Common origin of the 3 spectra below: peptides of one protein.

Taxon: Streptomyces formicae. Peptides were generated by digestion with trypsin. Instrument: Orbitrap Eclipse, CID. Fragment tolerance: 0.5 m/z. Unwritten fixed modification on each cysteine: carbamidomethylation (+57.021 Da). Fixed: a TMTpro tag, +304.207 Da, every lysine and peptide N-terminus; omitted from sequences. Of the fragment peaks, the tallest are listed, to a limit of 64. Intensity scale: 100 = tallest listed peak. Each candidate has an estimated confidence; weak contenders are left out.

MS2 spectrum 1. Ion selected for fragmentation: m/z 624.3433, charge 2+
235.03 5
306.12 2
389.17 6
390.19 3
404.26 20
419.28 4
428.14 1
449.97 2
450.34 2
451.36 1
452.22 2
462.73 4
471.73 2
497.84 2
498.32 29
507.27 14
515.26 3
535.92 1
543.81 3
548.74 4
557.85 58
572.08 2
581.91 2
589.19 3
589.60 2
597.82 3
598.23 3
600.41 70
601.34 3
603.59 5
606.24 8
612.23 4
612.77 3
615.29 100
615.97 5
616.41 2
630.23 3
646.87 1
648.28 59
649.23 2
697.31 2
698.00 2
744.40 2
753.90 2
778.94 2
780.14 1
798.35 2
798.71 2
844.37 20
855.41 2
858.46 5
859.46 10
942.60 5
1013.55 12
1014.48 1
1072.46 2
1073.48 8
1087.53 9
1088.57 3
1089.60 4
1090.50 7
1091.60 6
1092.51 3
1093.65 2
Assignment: VPVPTGSATD
How sure: almost certain
Peaks accounted for:
- y(2), 235.03
- y(3), 306.12
- b(1), 404.26
- b(3), 600.41
- b(3) M+1, 601.34
- parent-H2O++, 615.29
- y(7)-H2O, 630.23
- y(7), 648.28
- y(7) M+1, 649.23
- y(9), 844.37
- b(7), 942.60
- b(8), 1013.55
- b(8) M+1, 1014.48

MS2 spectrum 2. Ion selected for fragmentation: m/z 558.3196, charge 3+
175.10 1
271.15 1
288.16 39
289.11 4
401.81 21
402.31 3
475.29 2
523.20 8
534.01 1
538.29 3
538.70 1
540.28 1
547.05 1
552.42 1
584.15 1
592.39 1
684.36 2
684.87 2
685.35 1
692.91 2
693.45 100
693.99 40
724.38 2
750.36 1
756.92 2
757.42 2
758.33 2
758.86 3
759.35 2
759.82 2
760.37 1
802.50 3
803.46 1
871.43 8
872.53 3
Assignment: RILDFPHSDLR
How sure: almost certain
Peaks accounted for:
- y(2), 288.16
- b(4)++, 401.81
- b(5)++, 475.29
- b(9)-H2O++, 684.36
- b(9)++, 693.45
- y(6), 724.38
- b(4), 802.50
- b(4) M+1, 803.46
- y(7), 871.43
- y(7) M+1, 872.53

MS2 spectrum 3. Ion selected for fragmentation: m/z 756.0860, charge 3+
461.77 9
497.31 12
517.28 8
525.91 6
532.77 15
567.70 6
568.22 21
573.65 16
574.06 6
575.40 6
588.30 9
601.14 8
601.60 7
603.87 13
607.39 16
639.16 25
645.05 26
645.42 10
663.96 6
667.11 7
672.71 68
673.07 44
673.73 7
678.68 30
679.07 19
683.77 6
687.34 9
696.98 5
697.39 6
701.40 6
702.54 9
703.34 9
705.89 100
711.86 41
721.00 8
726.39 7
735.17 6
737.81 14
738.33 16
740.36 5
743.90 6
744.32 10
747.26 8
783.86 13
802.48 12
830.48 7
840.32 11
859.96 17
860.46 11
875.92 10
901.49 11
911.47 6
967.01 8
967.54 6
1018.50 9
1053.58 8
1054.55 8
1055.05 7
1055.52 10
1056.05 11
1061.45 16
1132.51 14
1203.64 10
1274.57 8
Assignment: LKAEVSHTEDTITVD
How sure: almost certain
Peaks accounted for:
- b(4)++, 525.91
- b(5)++, 575.40
- b(12)+++ or y(6)-H2O, 645.42
- y(12)++, 673.07
- b(7)++, 687.34
- b(14)-H2O+++, 705.89
- b(14)+++, 711.86
- b(8)++, 738.33
- b(9)++, 802.48
- b(10)++, 859.96
- b(11)-H2O++, 901.49
- b(12)++, 967.01

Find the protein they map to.
NAD-dependent glyceraldehyde-3-phosphate dehydrogenase (KY5_1871c, A0A291Q5A1).

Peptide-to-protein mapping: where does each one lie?
LKAEVSHTEDTITVD (55-69), RILDFPHSDLR (187-197), VPVPTGSATD (235-244).

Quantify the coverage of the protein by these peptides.
36 of its 336 residues (11%).